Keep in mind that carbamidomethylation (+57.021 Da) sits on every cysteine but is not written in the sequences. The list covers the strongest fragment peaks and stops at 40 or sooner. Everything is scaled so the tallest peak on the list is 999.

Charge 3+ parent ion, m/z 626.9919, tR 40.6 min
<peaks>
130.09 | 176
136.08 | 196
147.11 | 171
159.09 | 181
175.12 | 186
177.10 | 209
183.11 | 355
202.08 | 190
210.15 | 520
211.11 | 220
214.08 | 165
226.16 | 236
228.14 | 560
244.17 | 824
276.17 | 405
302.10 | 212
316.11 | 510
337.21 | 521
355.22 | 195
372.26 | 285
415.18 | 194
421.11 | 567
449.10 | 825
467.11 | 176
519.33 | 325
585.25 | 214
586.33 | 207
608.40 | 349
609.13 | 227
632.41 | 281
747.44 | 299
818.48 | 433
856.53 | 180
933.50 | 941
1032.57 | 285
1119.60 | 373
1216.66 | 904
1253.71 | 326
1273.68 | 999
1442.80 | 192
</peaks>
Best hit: INSSGFGPSVDADIFKPK
Reliability: 0.99
Mods: none
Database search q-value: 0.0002
Source protein: Coatomer subunit delta (LOC112286000, A0A7I4ELF0)
Residues: 235-252
Neutral mass: 1877.954 Da
Order not shown by the fragments: I1-F6
Peak labels: 147.11 (y1), 202.08 (NS internal), 211.11 (b2-NH3), 226.16 (y2-H2O), 244.17 (y2), 276.17 (FK internal), 302.10 (DAD internal), 372.26 (y3), 415.18 (DADI internal), 519.33 (y4), 585.25 (PSVDAD internal), 632.41 (y5), 747.44 (y6), 818.48 (y7), 933.50 (y8), 1032.57 (y9), 1119.60 (y10), 1216.66 (y11), 1273.68 (y12)

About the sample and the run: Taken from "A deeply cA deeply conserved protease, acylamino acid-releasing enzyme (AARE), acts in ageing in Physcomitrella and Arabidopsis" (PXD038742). Experimental condition: organism: Physcomitrella patens. The sample was digested using trypsin. Tandem mass spectra were obtained on Q Exactive.